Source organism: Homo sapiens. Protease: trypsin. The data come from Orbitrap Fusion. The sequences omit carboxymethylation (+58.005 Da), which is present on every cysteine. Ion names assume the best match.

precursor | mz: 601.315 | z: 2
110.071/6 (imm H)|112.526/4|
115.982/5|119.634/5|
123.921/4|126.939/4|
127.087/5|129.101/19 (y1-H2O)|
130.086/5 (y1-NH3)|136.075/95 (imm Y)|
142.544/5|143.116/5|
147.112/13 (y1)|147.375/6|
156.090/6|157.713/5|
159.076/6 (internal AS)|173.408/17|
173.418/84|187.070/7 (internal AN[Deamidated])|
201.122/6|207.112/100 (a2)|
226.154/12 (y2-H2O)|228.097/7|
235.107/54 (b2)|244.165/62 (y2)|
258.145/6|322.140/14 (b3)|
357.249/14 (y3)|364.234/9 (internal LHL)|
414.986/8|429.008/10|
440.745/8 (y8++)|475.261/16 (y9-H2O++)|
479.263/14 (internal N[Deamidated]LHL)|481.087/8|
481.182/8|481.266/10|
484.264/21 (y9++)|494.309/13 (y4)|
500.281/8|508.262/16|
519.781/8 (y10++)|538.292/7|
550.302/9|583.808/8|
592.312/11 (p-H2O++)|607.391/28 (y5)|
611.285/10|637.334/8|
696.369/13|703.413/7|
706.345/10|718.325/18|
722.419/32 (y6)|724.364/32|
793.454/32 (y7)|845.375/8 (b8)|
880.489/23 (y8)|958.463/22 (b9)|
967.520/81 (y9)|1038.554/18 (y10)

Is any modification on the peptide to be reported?
Yes. Modification entry: deamidation on N6.

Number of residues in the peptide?
The peptide is 11 residues long.

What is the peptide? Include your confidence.
YASSAN[Deamidated]LHLPK (near certain, 99%)

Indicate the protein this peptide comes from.
Alpha-1-antiproteinase (SERPINA1, P34955, Bos taurus), residues 302 to 312.

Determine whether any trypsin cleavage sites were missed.
No missed cleavages.

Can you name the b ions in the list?
b2, b3, b8 and b9.